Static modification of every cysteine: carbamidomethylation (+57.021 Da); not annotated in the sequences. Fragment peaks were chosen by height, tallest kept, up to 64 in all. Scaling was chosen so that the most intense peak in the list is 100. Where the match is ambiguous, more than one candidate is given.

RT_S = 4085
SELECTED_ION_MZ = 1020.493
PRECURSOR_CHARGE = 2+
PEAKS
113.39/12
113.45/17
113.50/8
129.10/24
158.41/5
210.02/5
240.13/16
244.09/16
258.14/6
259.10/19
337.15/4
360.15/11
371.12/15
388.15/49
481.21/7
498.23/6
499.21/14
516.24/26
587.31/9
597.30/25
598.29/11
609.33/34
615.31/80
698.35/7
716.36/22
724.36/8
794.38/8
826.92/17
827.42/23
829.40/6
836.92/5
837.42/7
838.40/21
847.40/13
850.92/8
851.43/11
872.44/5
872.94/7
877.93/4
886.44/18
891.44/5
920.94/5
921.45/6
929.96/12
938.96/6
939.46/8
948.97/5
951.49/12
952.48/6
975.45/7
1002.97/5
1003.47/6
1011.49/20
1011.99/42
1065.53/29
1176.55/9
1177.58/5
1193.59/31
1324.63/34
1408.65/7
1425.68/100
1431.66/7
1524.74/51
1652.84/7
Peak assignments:
- 609.33: y5
- 724.36: y6 +D
- 838.40: y7 +N
- 951.49: y8 +L
- 1065.53: y9 +N
- 1193.59: y10 +Q
- 597.30: y10²⁺
- 1324.63: y11 +M
- 1425.68: y12 +T
- 1524.74: y13 +V
- 1652.84: y14 +K
- 826.92: y14²⁺
- 891.44: y15²⁺ +E
- 259.10: b3 +SGN
- 388.15: b4 +E
- 516.24: b5 +K
- 615.31: b6 +V
- 716.36: b7 +T
- 847.40: b8 +M
- 975.45: b9 +Q
- 1431.66: b13
- 794.38: b14²⁺ +R
- 850.92: b15²⁺ +L
- 886.44: b16²⁺ +A
- 929.96: b17²⁺ +S
- 1176.55: y10-NH3
- 1408.65: y12-NH3
- 939.46: y16-H2O²⁺
- 371.12: b4-NH3
- 498.23: b5-H2O
- 499.21: b5-NH3
- 698.35: b7-H2O
- 877.93: b16-NH3²⁺
- 920.94: b17-H2O²⁺
- 360.15: a4
- 587.31: a6
- 1011.49: prec-H2O²⁺
- 1011.99: prec-NH3²⁺
- 240.13: internal EK-H2O
- 244.09: internal NE
- 258.14: internal EK
- 827.42: y14²⁺ isotope
- 851.43: b15²⁺ isotope
Interpretation: SGNEKVTMQNLNDRLASY
Est. probability: 0.99
Not ruled out: -
Molecular formula: C84H138N26O31S
Calculated mass: 2038.9742 Da
Matched intensity: 84%
Bonds covered: 15 of 17
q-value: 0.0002
Order taken from the database: S1-N3

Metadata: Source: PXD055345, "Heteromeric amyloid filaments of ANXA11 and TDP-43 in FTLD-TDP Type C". The sample was obtained from Homo sapiens. Sample details: material: prefrontal cortex, sarkosyl-insoluble filament extract; clinical group: FTLD-TDP type C; extract: sarkosyl-insoluble, chymotrypsin digest; fraction: 4. The digestion used chymotrypsin. Fragment spectra were generated by HCD and measured on Q Exactive Plus.